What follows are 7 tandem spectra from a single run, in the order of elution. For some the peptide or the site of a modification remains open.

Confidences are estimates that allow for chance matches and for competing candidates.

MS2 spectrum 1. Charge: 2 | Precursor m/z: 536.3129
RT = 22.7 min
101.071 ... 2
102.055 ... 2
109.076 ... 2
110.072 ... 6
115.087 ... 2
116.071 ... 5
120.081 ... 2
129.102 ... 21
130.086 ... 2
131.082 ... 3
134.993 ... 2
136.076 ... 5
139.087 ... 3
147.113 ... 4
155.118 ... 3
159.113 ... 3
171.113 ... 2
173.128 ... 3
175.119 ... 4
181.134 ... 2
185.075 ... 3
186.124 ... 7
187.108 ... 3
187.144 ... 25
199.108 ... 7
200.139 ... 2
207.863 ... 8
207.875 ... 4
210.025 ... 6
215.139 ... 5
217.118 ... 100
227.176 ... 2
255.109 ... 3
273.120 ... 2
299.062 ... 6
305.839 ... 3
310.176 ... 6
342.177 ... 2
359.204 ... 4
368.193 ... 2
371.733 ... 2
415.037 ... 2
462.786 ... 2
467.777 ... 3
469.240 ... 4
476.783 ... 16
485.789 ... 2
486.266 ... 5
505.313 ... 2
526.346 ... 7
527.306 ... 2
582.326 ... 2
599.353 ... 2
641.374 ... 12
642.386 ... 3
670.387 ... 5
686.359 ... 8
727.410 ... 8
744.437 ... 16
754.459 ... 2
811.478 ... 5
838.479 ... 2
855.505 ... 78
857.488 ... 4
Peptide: TIDRLAGKPT - 99%
Calculated mass: 1070.6084 Da; Bond coverage: 9 of 9; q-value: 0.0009; Cleavage: one end was not made by the enzyme
Labelled peaks:
101.071 ... 2 (?)
102.055 ... 2 (y1-H2O)
109.076 ... 2 (?)
110.072 ... 6 (?)
115.087 ... 2 (?)
116.071 ... 5 (?)
120.081 ... 2 (?)
129.102 ... 21 (?)
130.086 ... 2 (?)
131.082 ... 3 (?)
134.993 ... 2 (?)
136.076 ... 5 (?)
139.087 ... 3 (?)
147.113 ... 4 (?)
155.118 ... 3 (?)
159.113 ... 3 (?)
171.113 ... 2 (?)
173.128 ... 3 (?)
175.119 ... 4 (?)
181.134 ... 2 (?)
185.075 ... 3 (?)
186.124 ... 7 (int(GK))
187.108 ... 3 (?)
187.144 ... 25 (a2)
199.108 ... 7 (y2-H2O)
200.139 ... 2 (?)
207.863 ... 8 (?)
207.875 ... 4 (?)
210.025 ... 6 (?)
215.139 ... 5 (b2)
217.118 ... 100 (y2)
227.176 ... 2 (?)
255.109 ... 3 (?)
273.120 ... 2 (?)
299.062 ... 6 (?)
305.839 ... 3 (?)
310.176 ... 6 (?)
342.177 ... 2 (?)
359.204 ... 4 (?)
368.193 ... 2 (?)
371.733 ... 2 (y7²⁺)
415.037 ... 2 (?)
462.786 ... 2 (?)
467.777 ... 3 (b9-H2O²⁺)
469.240 ... 4 (b4-NH3)
476.783 ... 16 (b9²⁺)
485.789 ... 2 (y9²⁺)
486.266 ... 5 (b4)
505.313 ... 2 (?)
526.346 ... 7 (?)
527.306 ... 2 (precursor-H2O²⁺)
582.326 ... 2 (b5-NH3)
599.353 ... 2 (b5)
641.374 ... 12 (?)
642.386 ... 3 (?)
670.387 ... 5 (b6)
686.359 ... 8 (?)
727.410 ... 8 (b7)
744.437 ... 16 (?)
754.459 ... 2 (?)
811.478 ... 5 (?)
838.479 ... 2 (b8-NH3)
855.505 ... 78 (b8)
857.488 ... 4 (y8)

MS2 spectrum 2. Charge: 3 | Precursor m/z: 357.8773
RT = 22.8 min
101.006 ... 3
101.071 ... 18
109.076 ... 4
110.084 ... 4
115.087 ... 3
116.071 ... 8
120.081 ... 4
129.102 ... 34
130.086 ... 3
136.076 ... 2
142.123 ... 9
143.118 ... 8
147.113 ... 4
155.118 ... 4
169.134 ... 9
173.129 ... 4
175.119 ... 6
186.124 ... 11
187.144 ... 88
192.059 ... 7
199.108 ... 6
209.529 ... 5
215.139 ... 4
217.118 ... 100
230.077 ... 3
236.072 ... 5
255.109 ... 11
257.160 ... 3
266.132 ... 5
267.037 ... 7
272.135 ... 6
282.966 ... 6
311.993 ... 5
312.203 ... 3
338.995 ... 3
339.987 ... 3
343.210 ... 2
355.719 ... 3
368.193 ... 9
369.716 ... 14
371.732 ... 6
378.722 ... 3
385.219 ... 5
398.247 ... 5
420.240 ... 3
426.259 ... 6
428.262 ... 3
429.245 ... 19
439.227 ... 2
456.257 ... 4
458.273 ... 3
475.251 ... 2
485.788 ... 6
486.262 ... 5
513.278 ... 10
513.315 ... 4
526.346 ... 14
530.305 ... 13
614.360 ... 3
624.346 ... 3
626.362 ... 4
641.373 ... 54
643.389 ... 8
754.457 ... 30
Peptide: TIDRLAGKPT - 98%
Calculated mass: 1070.6084 Da; Bond coverage: 5 of 9; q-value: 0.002; Cleavage: one end was not made by the enzyme
Labelled peaks:
101.006 ... 3 (?)
101.071 ... 18 (?)
109.076 ... 4 (?)
110.084 ... 4 (?)
115.087 ... 3 (?)
116.071 ... 8 (?)
120.081 ... 4 (?)
129.102 ... 34 (?)
130.086 ... 3 (?)
136.076 ... 2 (?)
142.123 ... 9 (?)
143.118 ... 8 (?)
147.113 ... 4 (?)
155.118 ... 4 (?)
169.134 ... 9 (?)
173.129 ... 4 (?)
175.119 ... 6 (?)
186.124 ... 11 (?)
187.144 ... 88 (a2)
192.059 ... 7 (?)
199.108 ... 6 (y2-H2O)
209.529 ... 5 (?)
215.139 ... 4 (b2)
217.118 ... 100 (y2)
230.077 ... 3 (?)
236.072 ... 5 (?)
255.109 ... 11 (?)
257.160 ... 3 (int(AGK))
266.132 ... 5 (?)
267.037 ... 7 (?)
272.135 ... 6 (?)
282.966 ... 6 (?)
311.993 ... 5 (?)
312.203 ... 3 (?)
338.995 ... 3 (?)
339.987 ... 3 (?)
343.210 ... 2 (?)
355.719 ... 3 (?)
368.193 ... 9 (?)
369.716 ... 14 (?)
371.732 ... 6 (y7²⁺)
378.722 ... 3 (?)
385.219 ... 5 (int(IDR))
398.247 ... 5 (?)
420.240 ... 3 (y8-H2O²⁺)
426.259 ... 6 (?)
428.262 ... 3 (?)
429.245 ... 19 (y8²⁺)
439.227 ... 2 (?)
456.257 ... 4 (int(DRLA))
458.273 ... 3 (a4)
475.251 ... 2 (?)
485.788 ... 6 (y9²⁺)
486.262 ... 5 (b4)
513.278 ... 10 (?)
513.315 ... 4 (?)
526.346 ... 14 (?)
530.305 ... 13 (?)
614.360 ... 3 (?)
624.346 ... 3 (?)
626.362 ... 4 (?)
641.373 ... 54 (?)
643.389 ... 8 (?)
754.457 ... 30 (?)

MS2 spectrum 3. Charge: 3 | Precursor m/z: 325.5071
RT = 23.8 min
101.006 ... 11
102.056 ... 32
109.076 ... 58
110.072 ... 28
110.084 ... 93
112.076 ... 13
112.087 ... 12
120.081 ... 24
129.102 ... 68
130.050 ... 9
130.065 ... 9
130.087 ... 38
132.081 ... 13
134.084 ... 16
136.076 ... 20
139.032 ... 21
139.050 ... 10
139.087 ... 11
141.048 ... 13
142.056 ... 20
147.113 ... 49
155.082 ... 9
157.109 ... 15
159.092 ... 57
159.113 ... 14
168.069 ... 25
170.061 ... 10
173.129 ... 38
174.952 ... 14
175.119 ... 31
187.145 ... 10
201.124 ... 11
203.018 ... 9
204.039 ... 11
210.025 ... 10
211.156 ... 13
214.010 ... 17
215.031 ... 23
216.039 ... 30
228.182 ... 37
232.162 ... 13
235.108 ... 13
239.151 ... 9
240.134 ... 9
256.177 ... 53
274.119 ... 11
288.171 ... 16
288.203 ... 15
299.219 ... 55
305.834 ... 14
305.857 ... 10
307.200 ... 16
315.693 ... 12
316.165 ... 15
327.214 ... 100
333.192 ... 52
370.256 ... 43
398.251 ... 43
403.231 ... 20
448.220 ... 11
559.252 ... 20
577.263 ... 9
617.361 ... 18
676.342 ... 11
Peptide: RVAAEDWK - 99%
Calculated mass: 973.4981 Da; Bond coverage: 6 of 7; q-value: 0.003; Cleavage: one end was not made by the enzyme
Labelled peaks:
101.006 ... 11 (?)
102.056 ... 32 (imm(E))
109.076 ... 58 (?)
110.072 ... 28 (?)
110.084 ... 93 (?)
112.076 ... 13 (?)
112.087 ... 12 (imm(R-NH3))
120.081 ... 24 (b2-NH3²⁺)
129.102 ... 68 (y1-H2O)
130.050 ... 9 (?)
130.065 ... 9 (?)
130.087 ... 38 (y1-NH3)
132.081 ... 13 (?)
134.084 ... 16 (?)
136.076 ... 20 (?)
139.032 ... 21 (?)
139.050 ... 10 (?)
139.087 ... 11 (?)
141.048 ... 13 (?)
142.056 ... 20 (?)
147.113 ... 49 (y1)
155.082 ... 9 (?)
157.109 ... 15 (?)
159.092 ... 57 (imm(W))
159.113 ... 14 (?)
168.069 ... 25 (?)
170.061 ... 10 (?)
173.129 ... 38 (?)
174.952 ... 14 (?)
175.119 ... 31 (?)
187.145 ... 10 (?)
201.124 ... 11 (?)
203.018 ... 9 (?)
204.039 ... 11 (?)
210.025 ... 10 (?)
211.156 ... 13 (?)
214.010 ... 17 (?)
215.031 ... 23 (?)
216.039 ... 30 (?)
228.182 ... 37 (a2)
232.162 ... 13 (?)
235.108 ... 13 (?)
239.151 ... 9 (b2-NH3)
240.134 ... 9 (?)
256.177 ... 53 (b2)
274.119 ... 11 (?)
288.171 ... 16 (?)
288.203 ... 15 (?)
299.219 ... 55 (a3)
305.834 ... 14 (?)
305.857 ... 10 (?)
307.200 ... 16 (?)
315.693 ... 12 (?)
316.165 ... 15 (y2-NH3)
327.214 ... 100 (b3)
333.192 ... 52 (y2)
370.256 ... 43 (a4)
398.251 ... 43 (b4)
403.231 ... 20 (?)
448.220 ... 11 (y3)
559.252 ... 20 (y4-H2O)
577.263 ... 9 (y4)
617.361 ... 18 (?)
676.342 ... 11 (?)

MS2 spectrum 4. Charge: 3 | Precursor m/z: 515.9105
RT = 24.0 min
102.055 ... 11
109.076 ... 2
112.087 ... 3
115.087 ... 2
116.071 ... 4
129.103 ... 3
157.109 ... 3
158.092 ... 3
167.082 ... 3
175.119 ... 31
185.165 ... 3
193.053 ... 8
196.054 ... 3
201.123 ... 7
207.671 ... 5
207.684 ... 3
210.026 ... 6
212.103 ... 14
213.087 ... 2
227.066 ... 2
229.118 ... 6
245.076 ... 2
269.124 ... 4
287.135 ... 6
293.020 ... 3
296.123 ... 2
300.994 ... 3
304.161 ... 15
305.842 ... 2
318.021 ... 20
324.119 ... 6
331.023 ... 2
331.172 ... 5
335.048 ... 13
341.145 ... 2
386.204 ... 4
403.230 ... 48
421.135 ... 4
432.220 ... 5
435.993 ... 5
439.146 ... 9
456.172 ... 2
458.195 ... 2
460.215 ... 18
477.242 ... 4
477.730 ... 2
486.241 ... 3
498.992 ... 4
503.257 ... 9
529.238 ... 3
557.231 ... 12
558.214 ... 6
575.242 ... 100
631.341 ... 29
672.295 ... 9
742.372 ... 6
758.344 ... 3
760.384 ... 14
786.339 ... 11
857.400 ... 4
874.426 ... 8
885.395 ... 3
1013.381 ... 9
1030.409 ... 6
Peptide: RSSEDPNEDIVER - 99%
Calculated mass: 1544.7067 Da; Bond coverage: 10 of 12; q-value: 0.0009; Species: Homo sapiens; Cleavage: one end was not made by the enzyme
Labelled peaks:
102.055 ... 11 (imm(E))
109.076 ... 2 (?)
112.087 ... 3 (imm(R-NH3))
115.087 ... 2 (?)
116.071 ... 4 (?)
129.103 ... 3 (?)
157.109 ... 3 (y1-H2O)
158.092 ... 3 (y1-NH3)
167.082 ... 3 (?)
175.119 ... 31 (y1)
185.165 ... 3 (?)
193.053 ... 8 (?)
196.054 ... 3 (?)
201.123 ... 7 (int(DI-CO))
207.671 ... 5 (?)
207.684 ... 3 (?)
210.026 ... 6 (?)
212.103 ... 14 (int(PN))
213.087 ... 2 (int(DP))
227.066 ... 2 (int(ED-H2O))
229.118 ... 6 (int(DI))
245.076 ... 2 (int(ED))
269.124 ... 4 (?)
287.135 ... 6 (y2-NH3)
293.020 ... 3 (?)
296.123 ... 2 (?)
300.994 ... 3 (?)
304.161 ... 15 (y2)
305.842 ... 2 (?)
318.021 ... 20 (?)
324.119 ... 6 (?)
331.023 ... 2 (?)
331.172 ... 5 (b3)
335.048 ... 13 (?)
341.145 ... 2 (int(PNE))
386.204 ... 4 (y3-NH3)
403.230 ... 48 (y3)
421.135 ... 4 (?)
432.220 ... 5 (a4)
435.993 ... 5 (?)
439.146 ... 9 (?)
456.172 ... 2 (int(EDPN))
458.195 ... 2 (b8²⁺)
460.215 ... 18 (b4)
477.242 ... 4 (y8-H2O²⁺)
477.730 ... 2 (y8-NH3²⁺)
486.241 ... 3 (y8²⁺)
498.992 ... 4 (?)
503.257 ... 9 (?)
529.238 ... 3 (?)
557.231 ... 12 (b5-H2O)
558.214 ... 6 (b5-NH3)
575.242 ... 100 (b5)
631.341 ... 29 (y5)
672.295 ... 9 (b6)
742.372 ... 6 (y6-H2O)
758.344 ... 3 (a7)
760.384 ... 14 (y6)
786.339 ... 11 (b7)
857.400 ... 4 (y7-NH3)
874.426 ... 8 (y7)
885.395 ... 3 (?)
1013.381 ... 9 (b9-NH3)
1030.409 ... 6 (b9)

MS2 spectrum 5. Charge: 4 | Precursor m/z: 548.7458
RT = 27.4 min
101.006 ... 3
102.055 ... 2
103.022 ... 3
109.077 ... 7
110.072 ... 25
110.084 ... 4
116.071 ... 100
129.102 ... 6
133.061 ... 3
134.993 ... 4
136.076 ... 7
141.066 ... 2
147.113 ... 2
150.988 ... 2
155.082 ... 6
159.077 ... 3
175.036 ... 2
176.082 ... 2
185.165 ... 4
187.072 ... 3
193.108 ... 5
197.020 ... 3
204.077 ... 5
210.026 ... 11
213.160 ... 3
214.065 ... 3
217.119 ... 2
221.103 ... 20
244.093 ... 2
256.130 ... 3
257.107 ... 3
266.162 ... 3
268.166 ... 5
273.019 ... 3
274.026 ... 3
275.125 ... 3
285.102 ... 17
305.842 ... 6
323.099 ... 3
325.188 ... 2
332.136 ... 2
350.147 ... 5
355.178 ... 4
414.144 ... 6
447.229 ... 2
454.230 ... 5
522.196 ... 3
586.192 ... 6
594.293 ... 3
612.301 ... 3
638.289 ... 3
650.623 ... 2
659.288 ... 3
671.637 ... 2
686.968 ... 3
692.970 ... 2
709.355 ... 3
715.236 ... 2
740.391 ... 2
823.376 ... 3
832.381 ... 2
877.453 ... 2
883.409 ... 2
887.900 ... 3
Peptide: M[Oxidation]HEGDEGPGHHHKPGLGEGTP - 30% / MH[Oxidation]EGDEGPGHHHKPGLGEGTP - 5% / another sequence or form - 65%
The peaks do not settle the modification site.
Labelled peaks, taking the likeliest candidate:
101.006 ... 3 (?)
102.055 ... 2 (imm(E))
103.022 ... 3 (?)
109.077 ... 7 (?)
110.072 ... 25 (imm(H))
110.084 ... 4 (?)
116.071 ... 100 (y1)
129.102 ... 6 (?)
133.061 ... 3 (?)
134.993 ... 4 (?)
136.076 ... 7 (?)
141.066 ... 2 (int(GT-H2O))
147.113 ... 2 (?)
150.988 ... 2 (?)
155.082 ... 6 (int(GP))
159.077 ... 3 (int(GT))
175.036 ... 2 (?)
176.082 ... 2 (?)
185.165 ... 4 (?)
187.072 ... 3 (int(EG))
193.108 ... 5 (?)
197.020 ... 3 (?)
204.077 ... 5 (?)
210.026 ... 11 (?)
213.160 ... 3 (?)
214.065 ... 3 (?)
217.119 ... 2 (y2)
221.103 ... 20 (b2-CH4SO)
244.093 ... 2 (int(GEG))
256.130 ... 3 (y3-H2O)
257.107 ... 3 (a2)
266.162 ... 3 (int(HK))
268.166 ... 5 (int(PGL))
273.019 ... 3 (?)
274.026 ... 3 (?)
275.125 ... 3 (int(HH))
285.102 ... 17 (b2)
305.842 ... 6 (?)
323.099 ... 3 (?)
325.188 ... 2 (int(PGLG))
332.136 ... 2 (?)
350.147 ... 5 (b3-CH4SO)
355.178 ... 4 (?)
414.144 ... 6 (b3)
447.229 ... 2 (?)
454.230 ... 5 (int(PGLGE))
522.196 ... 3 (b5-CH4SO)
586.192 ... 6 (b5)
594.293 ... 3 (?)
612.301 ... 3 (y7-H2O)
638.289 ... 3 (?)
650.623 ... 2 (?)
659.288 ... 3 (b19³⁺)
671.637 ... 2 (?)
686.968 ... 3 (?)
692.970 ... 2 (b20³⁺)
709.355 ... 3 (y8-H2O)
715.236 ... 2 (b6)
740.391 ... 2 (?)
823.376 ... 3 (?)
832.381 ... 2 (?)
877.453 ... 2 (?)
883.409 ... 2 (?)
887.900 ... 3 (?)

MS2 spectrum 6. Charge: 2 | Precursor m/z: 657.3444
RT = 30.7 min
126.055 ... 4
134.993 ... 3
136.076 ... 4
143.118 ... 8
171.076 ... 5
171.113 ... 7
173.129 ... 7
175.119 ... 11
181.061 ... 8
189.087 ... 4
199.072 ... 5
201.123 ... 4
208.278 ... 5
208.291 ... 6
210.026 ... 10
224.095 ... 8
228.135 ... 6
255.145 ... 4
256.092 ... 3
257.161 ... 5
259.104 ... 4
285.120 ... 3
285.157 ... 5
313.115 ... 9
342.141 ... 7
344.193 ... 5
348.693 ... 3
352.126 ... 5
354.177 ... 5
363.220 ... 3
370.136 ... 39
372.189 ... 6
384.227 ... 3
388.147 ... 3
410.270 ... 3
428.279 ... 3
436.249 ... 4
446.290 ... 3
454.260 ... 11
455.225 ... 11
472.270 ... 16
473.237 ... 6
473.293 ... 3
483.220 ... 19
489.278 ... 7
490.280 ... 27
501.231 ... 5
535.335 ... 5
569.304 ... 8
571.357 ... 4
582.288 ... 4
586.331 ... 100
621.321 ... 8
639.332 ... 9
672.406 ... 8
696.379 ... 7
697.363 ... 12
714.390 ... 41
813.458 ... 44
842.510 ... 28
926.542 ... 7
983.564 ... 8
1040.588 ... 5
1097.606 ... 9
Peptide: ESGGGLVQPGGSLR - 99%
Calculated mass: 1312.6735 Da; Bond coverage: 9 of 13; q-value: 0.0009; Cleavage: one end was not made by the enzyme
Labelled peaks:
126.055 ... 4 (?)
134.993 ... 3 (?)
136.076 ... 4 (?)
143.118 ... 8 (int(GL-CO))
171.076 ... 5 (?)
171.113 ... 7 (int(GL))
173.129 ... 7 (int(SL-CO))
175.119 ... 11 (y1)
181.061 ... 8 (?)
189.087 ... 4 (a2)
199.072 ... 5 (b2-H2O)
201.123 ... 4 (int(SL))
208.278 ... 5 (?)
208.291 ... 6 (?)
210.026 ... 10 (?)
224.095 ... 8 (?)
228.135 ... 6 (int(VQ))
255.145 ... 4 (?)
256.092 ... 3 (b3-H2O)
257.161 ... 5 (?)
259.104 ... 4 (int(SGGG))
285.120 ... 3 (?)
285.157 ... 5 (int(GGGL))
313.115 ... 9 (b4-H2O)
342.141 ... 7 (?)
344.193 ... 5 (?)
348.693 ... 3 (y7-H2O²⁺)
352.126 ... 5 (?)
354.177 ... 5 (?)
363.220 ... 3 (?)
370.136 ... 39 (b5-H2O)
372.189 ... 6 (?)
384.227 ... 3 (?)
388.147 ... 3 (b5)
410.270 ... 3 (?)
428.279 ... 3 (?)
436.249 ... 4 (?)
446.290 ... 3 (?)
454.260 ... 11 (?)
455.225 ... 11 (?)
472.270 ... 16 (?)
473.237 ... 6 (a6)
473.293 ... 3 (?)
483.220 ... 19 (b6-H2O)
489.278 ... 7 (y5)
490.280 ... 27 (?)
501.231 ... 5 (b6)
535.335 ... 5 (?)
569.304 ... 8 (y6-NH3)
571.357 ... 4 (?)
582.288 ... 4 (b7-H2O)
586.331 ... 100 (y6)
621.321 ... 8 (?)
639.332 ... 9 (?)
672.406 ... 8 (?)
696.379 ... 7 (y7-H2O)
697.363 ... 12 (y7-NH3)
714.390 ... 41 (y7)
813.458 ... 44 (y8)
842.510 ... 28 (?)
926.542 ... 7 (y9)
983.564 ... 8 (y10)
1040.588 ... 5 (y11)
1097.606 ... 9 (y12)

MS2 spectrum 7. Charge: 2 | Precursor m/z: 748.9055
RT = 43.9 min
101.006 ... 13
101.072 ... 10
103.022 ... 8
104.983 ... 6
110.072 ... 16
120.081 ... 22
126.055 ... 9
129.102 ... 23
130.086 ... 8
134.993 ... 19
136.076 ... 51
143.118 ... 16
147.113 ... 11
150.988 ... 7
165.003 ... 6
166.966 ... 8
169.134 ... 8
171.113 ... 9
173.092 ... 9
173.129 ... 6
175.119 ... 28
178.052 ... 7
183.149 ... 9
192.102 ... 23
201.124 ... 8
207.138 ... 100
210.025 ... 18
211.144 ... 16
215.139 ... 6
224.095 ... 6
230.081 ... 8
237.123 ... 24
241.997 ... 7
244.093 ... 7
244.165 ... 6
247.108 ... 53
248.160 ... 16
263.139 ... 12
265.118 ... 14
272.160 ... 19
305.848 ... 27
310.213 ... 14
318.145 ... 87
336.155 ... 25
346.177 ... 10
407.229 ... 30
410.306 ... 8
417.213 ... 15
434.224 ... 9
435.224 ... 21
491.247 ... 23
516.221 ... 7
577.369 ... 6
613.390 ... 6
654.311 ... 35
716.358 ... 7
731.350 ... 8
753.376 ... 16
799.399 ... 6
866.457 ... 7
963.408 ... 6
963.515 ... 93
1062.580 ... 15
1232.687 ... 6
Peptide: YTAVVPLVYGGETK - 99%
Calculated mass: 1495.7922 Da; Bond coverage: 11 of 13; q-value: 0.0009; Species: Homo sapiens; Cleavage: one end was not made by the enzyme
Labelled peaks:
101.006 ... 13 (?)
101.072 ... 10 (?)
103.022 ... 8 (?)
104.983 ... 6 (?)
110.072 ... 16 (?)
120.081 ... 22 (?)
126.055 ... 9 (?)
129.102 ... 23 (y1-H2O)
130.086 ... 8 (y1-NH3)
134.993 ... 19 (?)
136.076 ... 51 (imm(Y))
143.118 ... 16 (int(AV-CO))
147.113 ... 11 (y1)
150.988 ... 7 (?)
165.003 ... 6 (?)
166.966 ... 8 (?)
169.134 ... 8 (?)
171.113 ... 9 (int(AV))
173.092 ... 9 (int(TA))
173.129 ... 6 (?)
175.119 ... 28 (?)
178.052 ... 7 (?)
183.149 ... 9 (int(PL-CO))
192.102 ... 23 (?)
201.124 ... 8 (?)
207.138 ... 100 (?)
210.025 ... 18 (?)
211.144 ... 16 (int(PL))
215.139 ... 6 (?)
224.095 ... 6 (?)
230.081 ... 8 (?)
237.123 ... 24 (a2)
241.997 ... 7 (?)
244.093 ... 7 (int(GGE))
244.165 ... 6 (?)
247.108 ... 53 (b2-H2O)
248.160 ... 16 (y2)
263.139 ... 12 (int(VY))
265.118 ... 14 (b2)
272.160 ... 19 (int(TAV))
305.848 ... 27 (?)
310.213 ... 14 (int(VPL))
318.145 ... 87 (b3-H2O)
336.155 ... 25 (b3)
346.177 ... 10 (?)
407.229 ... 30 (a4)
410.306 ... 8 (?)
417.213 ... 15 (b4-H2O)
434.224 ... 9 (y4)
435.224 ... 21 (b4)
491.247 ... 23 (y5)
516.221 ... 7 (?)
577.369 ... 6 (?)
613.390 ... 6 (?)
654.311 ... 35 (y6)
716.358 ... 7 (?)
731.350 ... 8 (?)
753.376 ... 16 (y7)
799.399 ... 6 (?)
866.457 ... 7 (y8)
963.408 ... 6 (?)
963.515 ... 93 (y9)
1062.580 ... 15 (y10)
1232.687 ... 6 (y12)

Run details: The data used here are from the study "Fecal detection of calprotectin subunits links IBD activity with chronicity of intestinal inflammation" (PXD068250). The sample originates from Homo sapiens. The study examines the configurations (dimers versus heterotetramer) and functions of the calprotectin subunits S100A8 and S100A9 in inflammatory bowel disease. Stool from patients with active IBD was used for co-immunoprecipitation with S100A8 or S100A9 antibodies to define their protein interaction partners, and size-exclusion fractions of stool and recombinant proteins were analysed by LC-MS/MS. Digestion enzyme: trypsin. Instrument: Orbitrap Eclipse; fragmentation: HCD.